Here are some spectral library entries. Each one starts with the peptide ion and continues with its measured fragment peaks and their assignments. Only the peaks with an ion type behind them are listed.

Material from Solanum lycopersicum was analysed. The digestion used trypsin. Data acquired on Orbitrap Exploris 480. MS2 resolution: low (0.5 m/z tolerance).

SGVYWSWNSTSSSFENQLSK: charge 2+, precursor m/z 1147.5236
136.1; 95.0 immonium Y | 159.0; 39.2 immonium W | 234.1; 45.4 y2 | 244.1; 100.0 b3 |
589.3; 82.5 y5 | 680.2; 65.3 b6 | 718.5; 64.7 y6 | 866.4; 46.8 b7 |
952.5; 46.9 y8 | 1039.4; 64.0 y9 | 1126.4; 86.3 y10 | 1127.4; 37.1 y10+i |
1227.6; 65.4 y11 | 1314.7; 44.1 y12 | 1428.6; 70.7 y13
P(correct): 99%